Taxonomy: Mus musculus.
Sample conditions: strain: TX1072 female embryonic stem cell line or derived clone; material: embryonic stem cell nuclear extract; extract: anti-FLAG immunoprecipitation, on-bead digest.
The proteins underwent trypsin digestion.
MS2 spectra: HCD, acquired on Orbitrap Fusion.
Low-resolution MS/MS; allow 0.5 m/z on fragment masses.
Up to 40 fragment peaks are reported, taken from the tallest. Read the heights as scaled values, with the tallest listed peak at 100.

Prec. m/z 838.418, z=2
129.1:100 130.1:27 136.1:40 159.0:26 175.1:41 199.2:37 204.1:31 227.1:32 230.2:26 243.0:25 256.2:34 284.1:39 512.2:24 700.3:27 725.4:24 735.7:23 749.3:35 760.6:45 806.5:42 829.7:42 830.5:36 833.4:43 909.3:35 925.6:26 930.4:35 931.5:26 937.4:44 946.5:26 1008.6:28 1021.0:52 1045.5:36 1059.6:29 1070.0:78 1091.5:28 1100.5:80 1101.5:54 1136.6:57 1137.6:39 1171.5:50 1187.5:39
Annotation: 204.1 (y2 +GK), 1136.6 (y10), 230.2 (b2 +KT), 129.1 (y1-H2O), 512.2 (a4), 829.7 (prec-H2O^2), 136.1 (immonium Y), 1137.6 (y10 isotope)
Putative peptide: KTYFSELTMELEGK
Match confidence: 90%
Intensity explained: 23%
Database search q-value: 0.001
Source protein: Microtubule-actin cross-linking factor 1, isoforms 1/2/3/4 (Macf1, Q9QXZ0)
Position in protein: 719-732
Neutral mass: 1674.821 Da
Order taken from the database: K1-T2, Y3-F4, S5-E12, G13-K14